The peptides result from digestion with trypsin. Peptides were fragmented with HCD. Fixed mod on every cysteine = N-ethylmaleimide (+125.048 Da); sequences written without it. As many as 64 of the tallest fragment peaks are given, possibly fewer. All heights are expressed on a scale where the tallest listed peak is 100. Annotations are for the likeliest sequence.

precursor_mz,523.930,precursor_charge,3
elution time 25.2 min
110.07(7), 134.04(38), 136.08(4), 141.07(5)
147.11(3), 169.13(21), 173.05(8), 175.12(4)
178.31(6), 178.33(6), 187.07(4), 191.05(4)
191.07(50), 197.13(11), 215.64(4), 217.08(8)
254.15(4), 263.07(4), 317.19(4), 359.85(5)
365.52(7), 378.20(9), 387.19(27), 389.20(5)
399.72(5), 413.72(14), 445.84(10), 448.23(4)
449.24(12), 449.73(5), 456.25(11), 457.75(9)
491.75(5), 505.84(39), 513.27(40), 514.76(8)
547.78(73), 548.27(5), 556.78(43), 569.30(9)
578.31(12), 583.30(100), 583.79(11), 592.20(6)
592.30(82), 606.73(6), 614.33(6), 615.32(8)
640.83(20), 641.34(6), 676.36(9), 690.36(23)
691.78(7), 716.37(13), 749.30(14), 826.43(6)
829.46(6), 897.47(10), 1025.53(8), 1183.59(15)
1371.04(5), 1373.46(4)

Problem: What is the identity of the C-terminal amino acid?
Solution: Aspartate (D).

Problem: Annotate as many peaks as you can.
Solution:
imm H	110.07
y1	134.04
imm Y	136.08
internal PV-CO	169.13
y2-H2O	173.05
y2	191.07
internal PV	197.13
internal PVG	254.15
b6²⁺	378.20
y4	387.19
b7²⁺	413.72
b8²⁺	449.24
b9²⁺	513.27
b10-H2O²⁺	547.78
b10-NH3²⁺	548.27
b10²⁺	556.78
b11-H2O²⁺	583.30
b11-NH3²⁺	583.79
b11²⁺	592.30
b12²⁺	640.83
b5	641.34
b13²⁺	690.36
b7	826.43
b8	897.47
b9	1025.53
b11	1183.59

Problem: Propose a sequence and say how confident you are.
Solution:
  LRAYHNAAQSAPVGD, probability 99%

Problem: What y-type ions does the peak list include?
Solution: y1, y2 and y4.